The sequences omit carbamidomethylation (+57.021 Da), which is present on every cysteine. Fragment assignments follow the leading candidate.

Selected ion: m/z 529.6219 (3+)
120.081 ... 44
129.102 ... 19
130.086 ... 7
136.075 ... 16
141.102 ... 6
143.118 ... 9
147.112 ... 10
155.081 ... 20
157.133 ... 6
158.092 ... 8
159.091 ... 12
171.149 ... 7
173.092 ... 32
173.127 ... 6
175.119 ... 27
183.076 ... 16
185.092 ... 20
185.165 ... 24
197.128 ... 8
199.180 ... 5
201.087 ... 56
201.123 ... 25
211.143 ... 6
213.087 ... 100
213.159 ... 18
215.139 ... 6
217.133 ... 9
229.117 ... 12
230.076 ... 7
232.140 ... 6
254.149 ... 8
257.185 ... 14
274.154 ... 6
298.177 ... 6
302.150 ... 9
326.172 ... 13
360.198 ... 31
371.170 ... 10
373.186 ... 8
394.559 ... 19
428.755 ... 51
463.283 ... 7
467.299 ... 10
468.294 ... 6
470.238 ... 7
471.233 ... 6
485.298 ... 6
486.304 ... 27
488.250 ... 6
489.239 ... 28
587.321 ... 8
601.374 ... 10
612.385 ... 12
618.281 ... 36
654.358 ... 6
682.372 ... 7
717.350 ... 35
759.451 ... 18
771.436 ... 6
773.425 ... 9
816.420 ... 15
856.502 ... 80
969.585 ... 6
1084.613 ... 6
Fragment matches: y1 = 175.119, y2 = 232.140, y4 = 360.198, y5 = 489.239, y6 = 618.281, y7 = 717.350, y8 = 816.420, b2 = 213.159, b8 = 771.436, y1-NH3 = 158.092, y5-H2O = 471.233, b7-H2O = 654.358, a2 = 185.165, internal PGF = 302.150, internal APGF = 373.186, internal PGFSV = 488.250, internal PGFSVV = 587.321, Imm-F = 120.081
Ranked matches:
1. LVAPGFSVVVEEGAGR: 99%
Modified residues: none; Monoisotopic mass: 1585.8464 Da; Intensity explained: 30%; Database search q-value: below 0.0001; From protein: proton-translocating NAD(P)(+) transhydrogenase (PTTT1_LOCUS33741, A0A8J9T9P8); Neutral mass: 1585.844 Da

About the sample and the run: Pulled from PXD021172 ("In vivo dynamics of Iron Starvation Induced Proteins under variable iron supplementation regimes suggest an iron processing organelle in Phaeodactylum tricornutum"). Species: Phaeodactylum tricornutum. Peptides were generated by digestion with trypsin. The peptides were measured on Q Exactive Plus.